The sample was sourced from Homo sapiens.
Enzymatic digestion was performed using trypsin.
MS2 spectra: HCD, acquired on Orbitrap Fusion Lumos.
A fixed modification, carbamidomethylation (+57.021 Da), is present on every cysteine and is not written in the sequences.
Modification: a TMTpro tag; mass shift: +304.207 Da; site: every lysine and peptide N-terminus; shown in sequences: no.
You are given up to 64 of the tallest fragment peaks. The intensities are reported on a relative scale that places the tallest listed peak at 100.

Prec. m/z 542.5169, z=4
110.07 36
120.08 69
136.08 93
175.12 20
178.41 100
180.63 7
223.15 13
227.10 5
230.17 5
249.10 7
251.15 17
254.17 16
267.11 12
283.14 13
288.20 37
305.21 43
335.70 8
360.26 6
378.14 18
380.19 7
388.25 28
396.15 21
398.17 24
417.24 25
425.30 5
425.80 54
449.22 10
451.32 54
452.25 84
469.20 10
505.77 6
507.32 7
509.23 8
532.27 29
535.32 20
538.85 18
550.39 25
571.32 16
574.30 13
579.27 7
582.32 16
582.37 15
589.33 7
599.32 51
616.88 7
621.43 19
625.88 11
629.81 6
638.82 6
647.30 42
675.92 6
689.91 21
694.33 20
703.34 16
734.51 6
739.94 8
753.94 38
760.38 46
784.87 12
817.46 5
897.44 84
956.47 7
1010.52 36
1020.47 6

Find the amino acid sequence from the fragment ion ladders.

Neutral mass 2166.038 Da (precursor m/z 542.5169, 4+).

Here is the y series, read from the C-terminus and starting from water plus a proton (19.018):
y1 175.12: +156.10 = R
y2 288.20: +113.08 = L/I
y3 417.24: +129.04 = E
y4 532.27: +115.03 = D
y5 647.30: +115.03 = D
y6 760.38: +113.08 = L/I
y7 897.44: +137.06 = H
y8 1010.52: +113.08 = L/I
Remaining mass between the last y ion and MH+: 1156.53 = a gap, left open

b-ion series, N-terminus onward, starting at 1.007 (a proton):
b1 452.25: +451.24 = M(+15.99) with the terminal +304.21
b2 599.32: +147.07 = F
b 1020.47: +421.15 = a gap, left open

Given the precursor mass, the b ion at 1020.47 and the y ion at 1010.52 break bonds that are 137.06 apart: H

The steps fix M[+15.9949]F<gap 421.15>HLHLDDELR, where a mass stands for residues that they leave open. Each L may be isoleucine.

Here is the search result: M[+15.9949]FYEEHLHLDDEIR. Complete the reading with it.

Gap 421.15 -> YEE (421.149)
Its calculated mass is 2166.038 Da, and the precursor gives 2166.038.

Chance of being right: 99%
Assignments: {"175.12": "y1", "288.20": "y2", "417.24": "y3", "532.27": "y4", "647.30": "y5", "760.38": "y6", "897.44": "y7", "449.22": "y7²⁺", "1010.52": "y8", "505.77": "y8²⁺", "574.30": "y9²⁺", "638.82": "y10²⁺", "703.34": "y11²⁺", "784.87": "y12²⁺", "452.25": "b1", "599.32": "b2", "1020.47": "b5", "579.27": "b6²⁺", "629.81": "y10-H2O²⁺", "694.33": "y11-H2O²⁺", "535.32": "b2-CH4SO", "956.47": "b5-CH4SO", "571.32": "a2", "223.15": "int. HL-CO", "249.10": "int. EH-H2O", "251.15": "int. HL", "267.11": "int. EH", "378.14": "int. EEH-H2O", "380.19": "int. EHL", "396.15": "int. EEH", "509.23": "int. EEHL", "110.07": "imm(H)", "120.08": "imm(F)", "136.08": "imm(Y)", "305.21": "intact tag"}